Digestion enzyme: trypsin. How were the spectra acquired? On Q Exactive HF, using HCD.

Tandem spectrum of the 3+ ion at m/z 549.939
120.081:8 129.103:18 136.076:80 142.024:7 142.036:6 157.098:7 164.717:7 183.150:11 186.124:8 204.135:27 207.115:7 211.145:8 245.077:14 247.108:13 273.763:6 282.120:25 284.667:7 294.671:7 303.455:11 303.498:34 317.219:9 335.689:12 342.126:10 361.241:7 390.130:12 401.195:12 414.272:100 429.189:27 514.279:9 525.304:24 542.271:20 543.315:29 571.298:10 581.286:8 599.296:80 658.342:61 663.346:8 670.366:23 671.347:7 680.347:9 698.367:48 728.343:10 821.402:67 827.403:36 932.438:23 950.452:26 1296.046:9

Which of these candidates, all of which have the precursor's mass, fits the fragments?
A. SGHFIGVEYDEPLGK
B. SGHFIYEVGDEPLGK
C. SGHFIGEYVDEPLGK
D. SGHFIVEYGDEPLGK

Answer: A
Count of matched b and y ions: 13 for A, 8 for B, 10 for C and 8 for D.

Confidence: 99%
Annotated peaks:
* 204.14 = y2
* 317.22 = y3
* 414.27 = y4
* 543.32 = y5
* 658.34 = y6
* 821.40 = y7
* 950.45 = y8
* 282.12 = b3
* 429.19 = b4
* 542.27 = b5
* 599.30 = b6
* 698.37 = b7
* 827.40 = b8
* 129.10 = y1-18
* 186.12 = y2-18
* 525.30 = y5-18
* 932.44 = y8-18
* 581.29 = b6-18
* 680.35 = b7-18
* 401.20 = a4
* 514.28 = a5
* 571.30 = a6
* 670.37 = a7
* 157.10 = int. GV
* 183.15 = int. PL-28
* 211.15 = int. PL
* 245.08 = int. DE
* 120.08 = imm. F
* 136.08 = imm. Y